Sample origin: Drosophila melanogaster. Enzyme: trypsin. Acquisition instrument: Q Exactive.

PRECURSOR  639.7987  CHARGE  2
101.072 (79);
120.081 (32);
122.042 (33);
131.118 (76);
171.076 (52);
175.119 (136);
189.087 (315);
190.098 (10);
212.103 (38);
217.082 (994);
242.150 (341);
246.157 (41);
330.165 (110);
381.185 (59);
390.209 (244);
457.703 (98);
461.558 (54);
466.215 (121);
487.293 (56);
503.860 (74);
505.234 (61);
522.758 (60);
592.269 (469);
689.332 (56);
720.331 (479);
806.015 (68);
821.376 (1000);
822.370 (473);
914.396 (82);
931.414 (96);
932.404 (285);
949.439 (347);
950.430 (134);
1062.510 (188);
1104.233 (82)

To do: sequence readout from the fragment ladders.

The neutral mass is 1277.583 Da for the 2+ precursor at m/z 639.7987.

y ladder as read from the C-terminus, with water plus a proton (19.018) as the base:
y1 175.119: +156.101 = R
y3 390.209: +215.090 = a gap that fits N + T, or Q + S (order open)
y4 505.234: +115.025 = D
y5 592.269: +87.035 = S
y6 720.331: +128.062 = Q
y7 821.376: +101.045 = T
y8 949.439: +128.063 = Q
y9 1062.510: +113.071 = L/I
Remainder from the last y ion to MH+: 216.08 = a gap that fits D + T, or E + S (order open)

b series from the N-terminal end, starting value H+ (1.007):
b2 217.082: +216.075 = a gap that fits D + T, or E + S (order open)
b3 330.165: +113.083 = L/I

Sequence with mass gaps: <216.075>LQTQSD<215.090>R. Each L may be isoleucine.

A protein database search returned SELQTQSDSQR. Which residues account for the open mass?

216.075: SE, 216.075 by calculation
215.090: SQ, 215.091 by calculation
The whole peptide comes to 1277.585 Da, against 1277.583 measured.

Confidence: firm
Annotated peaks: [(101.072, "immonium Q"), (175.119, "y1"), (189.087, "a2"), (217.082, "b2"), (242.150, "int. LQ"), (330.165, "b3"), (390.209, "y3"), (466.215, "y8-H2O 2+"), (505.234, "y4"), (522.758, "y9-H2O 2+"), (592.269, "y5"), (720.331, "y6"), (821.376, "y7"), (931.414, "y8-H2O"), (932.404, "y8-NH3"), (949.439, "y8"), (1062.510, "y9")]